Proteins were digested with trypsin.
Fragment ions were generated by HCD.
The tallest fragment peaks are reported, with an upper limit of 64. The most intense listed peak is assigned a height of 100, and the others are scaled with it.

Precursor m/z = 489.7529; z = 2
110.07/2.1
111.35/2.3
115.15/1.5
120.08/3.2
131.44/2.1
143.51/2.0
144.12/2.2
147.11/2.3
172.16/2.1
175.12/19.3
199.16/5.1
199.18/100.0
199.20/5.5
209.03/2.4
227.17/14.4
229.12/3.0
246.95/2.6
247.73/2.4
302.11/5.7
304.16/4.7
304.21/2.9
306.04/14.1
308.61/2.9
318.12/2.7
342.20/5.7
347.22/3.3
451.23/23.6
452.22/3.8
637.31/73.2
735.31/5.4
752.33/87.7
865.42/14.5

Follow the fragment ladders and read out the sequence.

The precursor m/z of 489.7529 at charge 2+ translates to a neutral mass of 977.491 Da.

From a start of water plus a proton (19.018), the y ions read from the C-terminal end:
y1 175.12: +156.10 = R
y2 304.16: +129.04 = E
y3 451.23: +147.07 = F
y4 637.31: +186.08 = W
y5 752.33: +115.02 = D
y6 865.42: +113.09 = L/I
From the end of the y ladder to the whole peptide (MH+): 113.08 = L/I

b ions in order from the N-terminus, measured from a proton (1.007):
b2 227.17: +226.16 = maybe L/I + L/I
b3 342.20: +115.03 = D

The match is the peptide LLDWFER. Its calculated mass is 977.497 Da. The ladders do not distinguish L from I.

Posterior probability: 0.99
Peaks accounted for:
- immonium F, 120.08
- y1, 175.12
- a2, 199.18
- b2, 227.17
- internal-LD, 229.12
- internal-DW, 302.11
- y2, 304.16
- b3, 342.20
- y3, 451.23
- y4, 637.31
- y5-NH3, 735.31
- y5, 752.33
- y6, 865.42